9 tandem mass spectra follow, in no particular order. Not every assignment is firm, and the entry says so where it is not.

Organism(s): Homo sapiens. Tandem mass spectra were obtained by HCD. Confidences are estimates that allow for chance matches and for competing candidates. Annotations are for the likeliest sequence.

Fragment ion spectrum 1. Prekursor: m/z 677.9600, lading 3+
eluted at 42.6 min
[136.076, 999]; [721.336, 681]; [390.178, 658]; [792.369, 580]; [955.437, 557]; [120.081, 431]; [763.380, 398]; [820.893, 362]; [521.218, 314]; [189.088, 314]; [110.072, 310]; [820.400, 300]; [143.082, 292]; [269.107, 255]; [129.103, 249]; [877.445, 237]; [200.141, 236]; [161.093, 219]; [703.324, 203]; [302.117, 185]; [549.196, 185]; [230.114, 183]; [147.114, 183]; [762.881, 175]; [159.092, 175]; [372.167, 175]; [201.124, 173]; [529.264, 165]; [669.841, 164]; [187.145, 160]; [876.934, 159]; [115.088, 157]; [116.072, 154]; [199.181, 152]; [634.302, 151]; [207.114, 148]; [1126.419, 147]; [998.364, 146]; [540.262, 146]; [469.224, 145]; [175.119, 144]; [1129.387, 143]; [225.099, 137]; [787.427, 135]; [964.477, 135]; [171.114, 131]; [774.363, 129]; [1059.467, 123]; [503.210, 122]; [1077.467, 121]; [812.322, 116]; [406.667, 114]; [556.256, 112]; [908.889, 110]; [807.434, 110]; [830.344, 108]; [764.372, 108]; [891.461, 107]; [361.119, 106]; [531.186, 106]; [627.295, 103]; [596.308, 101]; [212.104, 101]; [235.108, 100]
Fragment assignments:
110.072: imm(H)
120.081: imm(F)
136.076: imm(Y)
161.093: a2
189.088: b2
201.124: internal SL
212.104: internal NP
225.099: internal HS
230.114: internal TQ
235.108: y2-H2O
269.107: internal MH
302.117: b3-H2O
361.119: internal MDN
372.167: y3-H2O
390.178: y3
469.224: internal SLMH
503.210: y4-H2O
521.218: y4
529.264: internal PTTTQ
531.186: b5-H2O
549.196: b5
634.302: y5
703.324: y6-H2O
721.336: y6
774.363: y7-H2O
792.369: y7
830.344: b8-H2O
955.437: y8
Peptide matches: {"STMDNPTTTQYASLMHSF": 0.90}
Formula: C86H130N22O31S2; Calculated mass: 2030.8714 Da; Precursor error: -6.5 ppm; Source protein: Dynein light chain roadblock-type 1 (DYNLRB1, Q9NP97); Species: Homo sapiens

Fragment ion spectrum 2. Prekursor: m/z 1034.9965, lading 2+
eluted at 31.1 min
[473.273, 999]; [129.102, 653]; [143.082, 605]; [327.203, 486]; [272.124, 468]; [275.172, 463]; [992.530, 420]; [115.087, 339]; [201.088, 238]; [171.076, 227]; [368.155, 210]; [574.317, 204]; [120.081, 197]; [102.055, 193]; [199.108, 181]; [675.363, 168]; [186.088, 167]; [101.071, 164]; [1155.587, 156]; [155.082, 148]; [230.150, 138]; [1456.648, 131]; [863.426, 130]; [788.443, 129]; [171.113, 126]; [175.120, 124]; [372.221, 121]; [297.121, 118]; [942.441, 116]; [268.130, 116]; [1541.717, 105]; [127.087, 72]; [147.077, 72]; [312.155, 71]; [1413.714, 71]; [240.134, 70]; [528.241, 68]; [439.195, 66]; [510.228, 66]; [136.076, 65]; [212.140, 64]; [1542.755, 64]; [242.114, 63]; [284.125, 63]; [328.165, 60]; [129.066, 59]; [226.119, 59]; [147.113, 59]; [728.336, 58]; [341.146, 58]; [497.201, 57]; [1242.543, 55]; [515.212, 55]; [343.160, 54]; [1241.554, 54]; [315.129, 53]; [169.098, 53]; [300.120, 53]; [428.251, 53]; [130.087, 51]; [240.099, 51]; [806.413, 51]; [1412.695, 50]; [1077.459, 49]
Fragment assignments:
101.071: imm(Q)
102.055: imm(E)
115.087: a2
120.081: imm(F)
129.066: y1-H2O
136.076: imm(Y)
143.082: b2
147.077: y1
171.113: internal TP-CO
186.088: internal AGG
199.108: internal TP
201.088: internal AE
212.140: internal TK-H2O
230.150: internal TK
272.124: b3
275.172: y2
315.129: internal EAGG
327.203: internal PTK
343.160: b4
428.251: internal TPTK
439.195: b6-H2O
473.273: y4
510.228: b7-H2O
528.241: b7
574.317: y5
675.363: y6
788.443: y7
992.530: y9
1077.459: b11
1155.587: y10
1412.695: y12
Peptide matches: {"AAEAGGAEEQYGFLTTPTKQ": 0.99}
Formula: C90H137N23O33; Calculated mass: 2067.9749 Da; Precursor error: +1.7 ppm; Source protein: Microtubule-associated protein 1B (MAP1B, P46821); Species: Homo sapiens

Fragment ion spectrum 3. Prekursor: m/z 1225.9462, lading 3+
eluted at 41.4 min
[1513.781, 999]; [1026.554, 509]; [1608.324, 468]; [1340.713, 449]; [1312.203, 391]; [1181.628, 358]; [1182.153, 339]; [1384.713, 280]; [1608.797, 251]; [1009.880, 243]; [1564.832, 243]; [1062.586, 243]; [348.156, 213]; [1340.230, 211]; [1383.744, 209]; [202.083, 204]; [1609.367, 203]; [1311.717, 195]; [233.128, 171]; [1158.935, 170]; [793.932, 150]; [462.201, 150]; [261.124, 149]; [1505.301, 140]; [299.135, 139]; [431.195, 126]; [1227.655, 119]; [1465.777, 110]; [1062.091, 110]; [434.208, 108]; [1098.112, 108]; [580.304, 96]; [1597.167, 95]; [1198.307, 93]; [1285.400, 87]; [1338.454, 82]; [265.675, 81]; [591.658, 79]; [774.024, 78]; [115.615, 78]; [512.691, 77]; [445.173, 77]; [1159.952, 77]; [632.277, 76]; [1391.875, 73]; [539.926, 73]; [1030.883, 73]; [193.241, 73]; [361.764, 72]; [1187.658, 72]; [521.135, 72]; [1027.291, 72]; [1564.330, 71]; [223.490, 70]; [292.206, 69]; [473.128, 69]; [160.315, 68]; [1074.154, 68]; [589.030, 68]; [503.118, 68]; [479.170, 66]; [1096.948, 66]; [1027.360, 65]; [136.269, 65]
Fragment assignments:
202.083: b2
299.135: b3
348.156: internal PYS
434.208: a4
445.173: b4-NH3
462.201: b4
632.277: b6-H2O
793.932: y13(2+)
1026.554: y18(2+)
1062.091: y19(2+)
1062.586: y19(2+) iso1
1158.935: y32(3+)
1181.628: y22(2+)
1311.717: y24(2+)
1340.230: y25(2+)
1383.744: y26(2+)
1505.301: y28-NH3(2+)
1513.781: y28(2+)
1564.330: y29(2+)
1564.832: y29(2+) iso1
Peptide matches: {"SNPYSTPYSGPYPAAAPPLSAPNYPTISRPLIC[Carbamidomethyl]R": 0.90}
Formula: C167H251N43O49S; Calculated mass: 3674.8192 Da; Precursor error: -0.6 ppm; Source protein: Fibulin-5 (FBLN5, Q9UBX5); Species: Homo sapiens

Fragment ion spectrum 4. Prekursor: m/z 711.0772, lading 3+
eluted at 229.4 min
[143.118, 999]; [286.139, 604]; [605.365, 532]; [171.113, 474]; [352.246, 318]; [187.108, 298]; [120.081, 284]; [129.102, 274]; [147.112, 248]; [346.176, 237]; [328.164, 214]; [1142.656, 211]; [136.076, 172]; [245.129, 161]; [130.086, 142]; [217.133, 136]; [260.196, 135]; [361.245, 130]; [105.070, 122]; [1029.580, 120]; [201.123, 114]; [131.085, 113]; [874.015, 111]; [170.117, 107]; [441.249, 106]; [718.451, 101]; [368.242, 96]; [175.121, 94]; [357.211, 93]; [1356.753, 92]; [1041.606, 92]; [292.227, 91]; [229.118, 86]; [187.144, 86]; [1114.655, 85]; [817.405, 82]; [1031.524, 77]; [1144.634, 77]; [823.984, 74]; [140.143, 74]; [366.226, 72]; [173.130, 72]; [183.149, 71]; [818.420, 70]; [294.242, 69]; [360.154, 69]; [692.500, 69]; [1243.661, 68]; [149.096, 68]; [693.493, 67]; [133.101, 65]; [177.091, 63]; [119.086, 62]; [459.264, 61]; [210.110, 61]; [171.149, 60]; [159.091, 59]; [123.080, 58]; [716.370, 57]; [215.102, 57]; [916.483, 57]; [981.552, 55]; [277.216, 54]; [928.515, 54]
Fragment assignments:
120.081: imm(F)
129.102: y1-H2O
130.086: y1-NH3
143.118: a2
147.112: y1
171.113: b2
173.130: internal VT-CO
187.108: internal DV-CO
201.123: internal VT
215.102: internal DV
217.133: internal PF-CO
229.118: internal LD
245.129: internal PF
260.196: y2
286.139: b3
328.164: internal PFT-H2O
346.176: internal PFT
360.154: internal PFD
361.245: y3
605.365: y5
718.451: y6
874.015: y15(2+)
Peptide matches: {"GLDVTSLRPFDLVIPFTIK": 0.90}
Formula: C101H163N23O27; Calculated mass: 2130.2089 Da; Precursor error: +0.4 ppm; Source protein: Filamin-A (FLNA, P21333); Species: Homo sapiens

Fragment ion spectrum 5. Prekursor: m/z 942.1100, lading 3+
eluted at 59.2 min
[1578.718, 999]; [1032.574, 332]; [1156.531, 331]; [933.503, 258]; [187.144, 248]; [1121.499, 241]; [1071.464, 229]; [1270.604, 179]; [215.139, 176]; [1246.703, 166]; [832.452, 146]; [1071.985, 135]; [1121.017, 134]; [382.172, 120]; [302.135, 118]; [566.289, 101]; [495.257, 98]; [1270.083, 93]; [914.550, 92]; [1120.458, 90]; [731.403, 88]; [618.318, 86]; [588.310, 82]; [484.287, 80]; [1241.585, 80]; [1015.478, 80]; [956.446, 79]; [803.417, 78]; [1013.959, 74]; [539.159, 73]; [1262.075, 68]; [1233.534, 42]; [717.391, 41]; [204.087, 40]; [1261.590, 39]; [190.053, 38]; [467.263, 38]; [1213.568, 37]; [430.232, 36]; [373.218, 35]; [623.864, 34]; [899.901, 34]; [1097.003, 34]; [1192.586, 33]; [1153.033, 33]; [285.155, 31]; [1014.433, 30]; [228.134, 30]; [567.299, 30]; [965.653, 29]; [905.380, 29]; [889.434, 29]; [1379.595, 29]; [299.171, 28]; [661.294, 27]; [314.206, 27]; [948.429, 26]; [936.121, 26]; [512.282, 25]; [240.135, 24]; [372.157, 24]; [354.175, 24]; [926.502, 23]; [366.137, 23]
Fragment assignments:
228.134: internal LGG
285.155: b3
299.171: internal GGIA
302.135: y3
314.206: internal ISI
382.172: b5-NH3
430.232: y4
484.287: a6
495.257: b6-NH3
512.282: b6
566.289: b7-NH3
661.294: y6
899.901: y16(2+)
905.380: y8
936.121: parent-NH3(3+)
956.446: y17(2+)
1013.959: y18(2+)
1071.464: y19(2+)
1120.458: y10
1121.017: y20(2+)
1153.033: b22-H2O(2+)
1156.531: y21(2+)
1233.534: y11
1241.585: y23(2+)
1261.590: b24(2+)
1270.083: y24(2+)
Peptide matches: {"GNLGGIAVDDISINNHISQEDC[Carbamidomethyl]AKPAD selected as M+1": 0.80, "GN[Deamidated]LGGIAVDDISINNHISQEDC[Carbamidomethyl]AKPAD": 0.05}
Source protein: Neuropilin-1 (NRP1, O14786); Species: Homo sapiens

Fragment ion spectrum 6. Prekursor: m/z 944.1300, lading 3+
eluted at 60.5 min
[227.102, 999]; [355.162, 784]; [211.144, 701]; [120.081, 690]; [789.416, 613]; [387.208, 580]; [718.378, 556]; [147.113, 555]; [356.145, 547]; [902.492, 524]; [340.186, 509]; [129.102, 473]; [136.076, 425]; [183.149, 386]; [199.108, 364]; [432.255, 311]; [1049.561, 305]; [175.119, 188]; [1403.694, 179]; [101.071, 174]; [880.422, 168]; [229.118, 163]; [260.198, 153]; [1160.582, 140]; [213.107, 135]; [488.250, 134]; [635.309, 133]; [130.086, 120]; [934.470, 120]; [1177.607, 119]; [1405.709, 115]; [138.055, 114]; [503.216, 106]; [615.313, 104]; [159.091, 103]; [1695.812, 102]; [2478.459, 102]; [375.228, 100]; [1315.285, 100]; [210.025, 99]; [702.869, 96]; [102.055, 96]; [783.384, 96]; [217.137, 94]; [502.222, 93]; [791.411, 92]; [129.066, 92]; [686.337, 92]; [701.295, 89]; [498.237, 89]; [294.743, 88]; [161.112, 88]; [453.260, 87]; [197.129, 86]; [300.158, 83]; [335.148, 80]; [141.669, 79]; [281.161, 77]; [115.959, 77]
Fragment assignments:
101.071: imm(Q)
102.055: imm(E)
120.081: imm(F)
129.102: y1-H2O
130.086: y1-NH3
147.113: y1
159.091: imm(W)
229.118: b2
260.198: y2
300.158: internal GEL
340.186: internal ELP
355.162: internal PEQ
356.145: internal EPE
375.228: y3
498.237: b4-H2O
615.313: internal PEQFL
718.378: y6
789.416: y7
902.492: y8
1049.561: y9
1160.582: y10-NH3
1177.607: y10
1403.694: y12
Peptide matches: {"LDTWDSAGELPLEPEQFLASQQDLK": 0.90}
Formula: C126H192N30O44; Calculated mass: 2829.3709 Da; Precursor error: -1.0 ppm; Source protein: Leucine-rich repeat-containing protein 37A3 (LRRC37A3, O60309); Species: Homo sapiens

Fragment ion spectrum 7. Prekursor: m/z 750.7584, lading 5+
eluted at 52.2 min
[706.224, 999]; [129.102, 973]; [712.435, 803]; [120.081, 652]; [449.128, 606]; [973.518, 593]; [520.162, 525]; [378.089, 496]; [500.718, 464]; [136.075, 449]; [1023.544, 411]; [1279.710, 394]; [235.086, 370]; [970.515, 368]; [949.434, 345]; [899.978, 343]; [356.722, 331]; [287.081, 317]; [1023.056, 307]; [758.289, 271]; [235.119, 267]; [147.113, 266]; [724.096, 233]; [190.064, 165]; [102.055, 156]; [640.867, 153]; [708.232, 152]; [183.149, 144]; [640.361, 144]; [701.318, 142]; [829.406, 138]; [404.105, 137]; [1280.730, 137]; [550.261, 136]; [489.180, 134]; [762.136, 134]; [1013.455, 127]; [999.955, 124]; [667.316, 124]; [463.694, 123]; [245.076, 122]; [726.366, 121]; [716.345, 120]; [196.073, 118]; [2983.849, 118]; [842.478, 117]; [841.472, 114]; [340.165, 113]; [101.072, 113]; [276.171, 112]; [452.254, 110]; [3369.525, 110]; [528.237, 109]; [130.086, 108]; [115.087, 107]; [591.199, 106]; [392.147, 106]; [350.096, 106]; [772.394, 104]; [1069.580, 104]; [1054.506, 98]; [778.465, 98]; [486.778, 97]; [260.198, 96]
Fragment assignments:
101.072: imm(Q)
102.055: imm(E)
120.081: imm(F)
129.102: y1-H2O
130.086: y1-NH3
136.075: imm(Y)
147.113: y1
260.198: y2
340.165: internal PQN
356.722: y6(2+)
392.147: internal FDE
640.361: y11(2+)
640.867: y11(2+) iso1
712.435: y6
758.289: internal PHEC[Carbamidomethyl]YA
841.472: y7
842.478: y14(2+)
899.978: y15(2+)
970.515: y8
973.518: y16(2+)
1013.455: b25(3+)
1023.056: y17(2+)
1069.580: y9
1279.710: y11
Peptide matches: {"[Carbamyl]-KC[Carbamidomethyl]C[Carbamidomethyl]AAADPHEC[Carbamidomethyl]YAKVFDEFKPLVEEPQNLIK": 0.90}
Formula: C165H253N43O51S3; Calculated mass: 3748.7688 Da; Precursor error: -3.5 ppm; Source protein: Albumin (ALB, P02768); Species: Homo sapiens

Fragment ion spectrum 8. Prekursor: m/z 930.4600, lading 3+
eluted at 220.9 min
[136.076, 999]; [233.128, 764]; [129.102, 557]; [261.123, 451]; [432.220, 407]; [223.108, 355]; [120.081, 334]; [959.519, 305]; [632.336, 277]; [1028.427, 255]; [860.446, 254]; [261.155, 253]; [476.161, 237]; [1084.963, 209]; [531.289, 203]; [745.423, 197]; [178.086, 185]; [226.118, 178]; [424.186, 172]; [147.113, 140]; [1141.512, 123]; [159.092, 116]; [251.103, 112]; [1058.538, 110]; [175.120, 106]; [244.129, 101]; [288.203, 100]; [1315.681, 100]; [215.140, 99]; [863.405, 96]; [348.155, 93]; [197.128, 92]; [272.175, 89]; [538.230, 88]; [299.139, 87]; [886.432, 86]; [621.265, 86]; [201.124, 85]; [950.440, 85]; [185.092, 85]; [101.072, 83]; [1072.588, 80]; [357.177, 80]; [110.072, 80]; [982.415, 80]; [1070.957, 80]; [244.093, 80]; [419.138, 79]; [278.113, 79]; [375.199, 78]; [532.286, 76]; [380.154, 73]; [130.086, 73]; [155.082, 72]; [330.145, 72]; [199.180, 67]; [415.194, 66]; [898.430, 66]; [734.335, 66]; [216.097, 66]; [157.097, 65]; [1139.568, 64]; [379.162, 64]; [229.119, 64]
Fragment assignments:
101.072: imm(Q)
129.102: y1-H2O
130.086: y1-NH3
136.076: imm(Y)
147.113: y1
157.097: internal VG
185.092: internal SP
197.128: internal TI-H2O
201.124: internal TV
215.140: internal TI
216.097: internal NT
223.108: a2
229.119: internal ID
233.128: internal PY-CO
244.093: internal DQ
244.129: y2-NH3
251.103: b2
261.123: internal PY
261.155: y2
278.113: internal YN
330.145: b3-H2O
348.155: b3
357.177: internal DQI
375.199: y3
379.162: internal YNT
415.194: y4-NH3
424.186: internal PYY
432.220: y4
531.289: y5
538.230: internal PYYN
632.336: y6
745.423: y7
860.446: y8
959.519: y9
1315.681: y12
Peptide matches: {"YSPYYNTIDDLKDQIVDLTVGNNK selected as M+1": 0.80, "YSPYYN[Deamidated]TIDDLKDQIVDLTVGNNK": 0.10}
Source protein: Keratin, type I cytoskeletal 9 (KRT9, P35527); Species: Homo sapiens

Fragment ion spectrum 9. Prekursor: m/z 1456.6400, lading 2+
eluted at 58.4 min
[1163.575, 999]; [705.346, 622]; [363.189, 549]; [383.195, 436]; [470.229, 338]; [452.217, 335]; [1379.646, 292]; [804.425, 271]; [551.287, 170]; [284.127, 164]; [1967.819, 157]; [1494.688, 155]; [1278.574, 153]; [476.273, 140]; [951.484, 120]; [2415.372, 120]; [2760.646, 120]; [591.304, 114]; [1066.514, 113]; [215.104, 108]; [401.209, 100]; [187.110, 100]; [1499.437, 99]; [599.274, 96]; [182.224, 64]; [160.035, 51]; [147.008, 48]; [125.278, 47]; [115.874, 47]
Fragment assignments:
187.110: a2
215.104: b2
284.127: b3-H2O
363.189: y3
383.195: b4-H2O
401.209: b4
470.229: b5-H2O
476.273: y4
591.304: y5
705.346: y6
804.425: y7
951.484: y8
1066.514: y9
1163.575: y10
1278.574: y11
1379.646: y12
1494.688: y13
1967.819: y17
Peptide matches: {"DVSVSVETQGDDWDTDPDFVNDISEK": 0.99}
Formula: C123H182N30O52; Calculated mass: 2911.2519 Da; Precursor error: +4.6 ppm; Source protein: Hematopoietic lineage cell-specific protein (HCLS1, P14317); Species: Homo sapiens